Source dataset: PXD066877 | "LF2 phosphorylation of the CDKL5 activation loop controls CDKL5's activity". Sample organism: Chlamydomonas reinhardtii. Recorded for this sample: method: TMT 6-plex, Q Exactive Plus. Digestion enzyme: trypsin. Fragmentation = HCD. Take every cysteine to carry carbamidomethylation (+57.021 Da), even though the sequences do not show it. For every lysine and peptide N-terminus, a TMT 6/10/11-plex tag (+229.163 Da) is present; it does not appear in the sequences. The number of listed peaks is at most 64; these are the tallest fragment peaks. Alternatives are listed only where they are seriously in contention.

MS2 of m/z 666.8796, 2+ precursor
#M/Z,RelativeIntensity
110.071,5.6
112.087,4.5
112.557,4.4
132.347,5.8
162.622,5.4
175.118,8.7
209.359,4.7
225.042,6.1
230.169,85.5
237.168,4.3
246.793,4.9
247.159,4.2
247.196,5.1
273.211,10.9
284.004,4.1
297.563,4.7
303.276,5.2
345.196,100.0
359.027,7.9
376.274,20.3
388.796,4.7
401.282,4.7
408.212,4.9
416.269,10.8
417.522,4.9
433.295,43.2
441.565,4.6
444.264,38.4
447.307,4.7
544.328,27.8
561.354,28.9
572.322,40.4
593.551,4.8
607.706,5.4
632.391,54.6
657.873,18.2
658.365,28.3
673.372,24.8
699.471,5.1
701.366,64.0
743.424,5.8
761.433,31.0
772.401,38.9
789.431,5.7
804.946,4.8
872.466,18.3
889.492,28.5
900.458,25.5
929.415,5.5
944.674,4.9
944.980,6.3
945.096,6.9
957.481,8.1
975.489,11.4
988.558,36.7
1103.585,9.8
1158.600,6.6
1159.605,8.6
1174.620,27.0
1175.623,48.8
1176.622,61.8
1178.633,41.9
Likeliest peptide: DVQEAQGK
ID confidence: high, 99%
Modifications: only the fixed ones; Elemental formula: C51[13C]8H99N13[15N]2O19; Monoisotopic mass: 1331.7451 Da; Organism: Chlamydomonas reinhardtii; Precursor neutral mass: 1331.745 Da
Assignments:
376.274,y1
433.295,y2
561.354,y3
632.391,y4
761.433,y5
889.492,y6
988.558,y7
345.196,b1
444.264,b2
572.322,b3
701.366,b4
772.401,b5
900.458,b6
957.481,b7
743.424,y5-H2O
872.466,y6-NH3
416.269,a2
544.328,a3
673.372,a4
657.873,precursor-H2O++
658.365,precursor-NH3++
230.169,whole tag